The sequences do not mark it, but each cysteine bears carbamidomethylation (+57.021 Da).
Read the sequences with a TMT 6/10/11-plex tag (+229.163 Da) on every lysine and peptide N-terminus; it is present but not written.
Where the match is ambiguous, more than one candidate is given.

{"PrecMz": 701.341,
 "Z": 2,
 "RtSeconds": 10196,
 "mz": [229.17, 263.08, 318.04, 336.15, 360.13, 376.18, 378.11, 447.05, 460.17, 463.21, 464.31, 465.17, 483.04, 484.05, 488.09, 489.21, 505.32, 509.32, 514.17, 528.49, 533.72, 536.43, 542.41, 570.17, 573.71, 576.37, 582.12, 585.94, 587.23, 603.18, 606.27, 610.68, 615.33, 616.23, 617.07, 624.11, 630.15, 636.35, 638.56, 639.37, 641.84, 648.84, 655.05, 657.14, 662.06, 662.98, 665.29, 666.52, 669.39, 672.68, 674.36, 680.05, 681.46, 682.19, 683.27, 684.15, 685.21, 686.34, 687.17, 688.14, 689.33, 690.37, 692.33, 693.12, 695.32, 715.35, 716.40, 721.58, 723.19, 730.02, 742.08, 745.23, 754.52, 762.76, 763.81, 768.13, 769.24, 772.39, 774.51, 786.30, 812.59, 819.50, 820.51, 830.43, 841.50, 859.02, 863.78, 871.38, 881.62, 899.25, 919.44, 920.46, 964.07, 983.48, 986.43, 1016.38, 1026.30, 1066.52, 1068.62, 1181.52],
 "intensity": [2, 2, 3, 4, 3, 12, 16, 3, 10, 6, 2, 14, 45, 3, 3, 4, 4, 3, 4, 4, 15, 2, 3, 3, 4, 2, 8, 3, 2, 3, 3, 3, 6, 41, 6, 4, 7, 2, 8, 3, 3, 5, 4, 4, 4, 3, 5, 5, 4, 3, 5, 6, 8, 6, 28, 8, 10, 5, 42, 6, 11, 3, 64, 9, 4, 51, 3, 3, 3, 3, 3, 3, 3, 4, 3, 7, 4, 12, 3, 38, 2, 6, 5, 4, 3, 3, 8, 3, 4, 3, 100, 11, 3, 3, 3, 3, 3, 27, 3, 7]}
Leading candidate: DASIVGFFDDS
Est. probability: 99%
Chemical formula: C60[13C]4H93N12[15N]O22
Matched intensity: 56%
Bond coverage: 7 of 10
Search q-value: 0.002
Source protein: Protein disulfide-isomerase A3 (PDIA3, P30101)
Protein's organism: Homo sapiens
Neutral mass: 1400.667 Da
Termini: one end was not made by the enzyme
Ion assignments: 336.15: y3, 483.04: y4, 630.15: y5, 687.17: y6, 786.30: y7, 986.43: y9, 616.23: b4, 715.35: b5, 772.39: b6, 919.44: b7, 1066.52: b8, 1181.52: b9, 318.04: y3-H2O, 465.17: y4-H2O, 692.33: prec-H2O++, 484.05: y4 iso1, 617.07: b4 iso1, 688.14: y6 iso1, 716.40: b5 iso1, 920.46: b7 iso1

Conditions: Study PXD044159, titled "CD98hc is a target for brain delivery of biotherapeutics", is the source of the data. The material is from Homo sapiens. The digesting enzyme was trypsin. Mass spectrometer: Orbitrap Fusion. Fragmentation method: CID. The fragment scans are low resolution (about ±0.5 m/z).